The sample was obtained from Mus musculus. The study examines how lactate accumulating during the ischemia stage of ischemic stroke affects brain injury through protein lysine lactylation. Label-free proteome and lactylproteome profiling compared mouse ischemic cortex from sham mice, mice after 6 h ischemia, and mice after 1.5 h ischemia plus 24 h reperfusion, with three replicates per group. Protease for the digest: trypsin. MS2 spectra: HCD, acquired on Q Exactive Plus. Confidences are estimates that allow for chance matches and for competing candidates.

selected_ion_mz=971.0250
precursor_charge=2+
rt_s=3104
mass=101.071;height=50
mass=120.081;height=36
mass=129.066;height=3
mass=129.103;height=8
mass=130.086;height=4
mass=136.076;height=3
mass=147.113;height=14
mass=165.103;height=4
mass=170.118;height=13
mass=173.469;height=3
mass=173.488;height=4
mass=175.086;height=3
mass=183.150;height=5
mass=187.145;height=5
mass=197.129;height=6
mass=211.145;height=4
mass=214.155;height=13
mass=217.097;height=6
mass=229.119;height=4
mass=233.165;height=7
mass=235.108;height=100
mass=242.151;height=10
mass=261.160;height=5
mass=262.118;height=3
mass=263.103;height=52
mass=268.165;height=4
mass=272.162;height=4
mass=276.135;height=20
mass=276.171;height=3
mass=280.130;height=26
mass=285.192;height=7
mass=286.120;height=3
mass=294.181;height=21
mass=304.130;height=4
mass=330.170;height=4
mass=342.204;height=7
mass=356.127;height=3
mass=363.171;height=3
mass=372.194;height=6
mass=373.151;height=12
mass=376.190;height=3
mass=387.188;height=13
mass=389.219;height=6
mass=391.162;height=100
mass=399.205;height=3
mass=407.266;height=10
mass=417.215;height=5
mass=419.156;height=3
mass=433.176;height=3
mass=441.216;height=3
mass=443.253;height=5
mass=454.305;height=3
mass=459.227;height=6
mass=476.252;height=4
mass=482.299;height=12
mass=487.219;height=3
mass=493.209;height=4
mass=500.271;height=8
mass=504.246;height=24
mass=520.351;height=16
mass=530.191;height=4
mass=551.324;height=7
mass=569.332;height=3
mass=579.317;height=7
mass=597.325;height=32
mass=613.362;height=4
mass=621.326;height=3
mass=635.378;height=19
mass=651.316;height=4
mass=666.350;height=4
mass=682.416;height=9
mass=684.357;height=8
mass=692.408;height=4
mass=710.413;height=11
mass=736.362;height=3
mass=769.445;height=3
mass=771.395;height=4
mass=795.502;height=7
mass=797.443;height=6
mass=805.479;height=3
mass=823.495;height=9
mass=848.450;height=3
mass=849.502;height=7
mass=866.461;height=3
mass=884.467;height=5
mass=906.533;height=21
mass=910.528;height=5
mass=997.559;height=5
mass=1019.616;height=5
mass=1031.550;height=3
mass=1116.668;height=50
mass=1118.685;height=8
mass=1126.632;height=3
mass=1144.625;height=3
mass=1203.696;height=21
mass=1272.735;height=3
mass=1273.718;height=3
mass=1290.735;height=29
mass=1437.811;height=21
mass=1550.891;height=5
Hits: {"DFQLFSSPLGK[+86.0368]DLLFK": "90%"}
Formula: C93H141N19O26
Calculated mass: 1940.0295 Da
Mass error: +3.1 ppm
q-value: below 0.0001
Protein's organism: Mus musculus
Neutral mass: 1940.035 Da
Order not fixed by the main ion series: D1-F2, G10-K11
Interpreted peaks:
101.071	Imm-Q
120.081	Imm-F
129.103	y1-H2O
130.086	y1-NH3
147.113	y1
183.150	PL-CO internal
211.145	PL internal
214.155	QL-CO internal
229.119	DL internal
233.165	LF-CO internal
235.108	a2
242.151	QL internal
261.160	LF internal
263.103	b2
268.165	PLG internal
272.162	GK[+86.0368] internal
276.135	FQ internal
276.171	y2-H2O
294.181	y2
342.204	DLL internal
363.171	a3
373.151	b3-H2O
387.188	GK[+86.0368]D internal
389.219	FQL internal
391.162	b3
407.266	y3
443.253	K[+86.0368]DL internal
476.252	a4
482.299	PLGK[+86.0368] internal
487.219	b4-NH3
500.271	LGK[+86.0368]D internal
504.246	b4
520.351	y4
597.325	PLGK[+86.0368]D internal
635.378	y5
651.316	b5
710.413	PLGK[+86.0368]DL internal
906.533	y7
1019.616	y8
1116.668	y9
1203.696	y10
1273.718	y11-NH3
1290.735	y11
1437.811	y12
1550.891	y13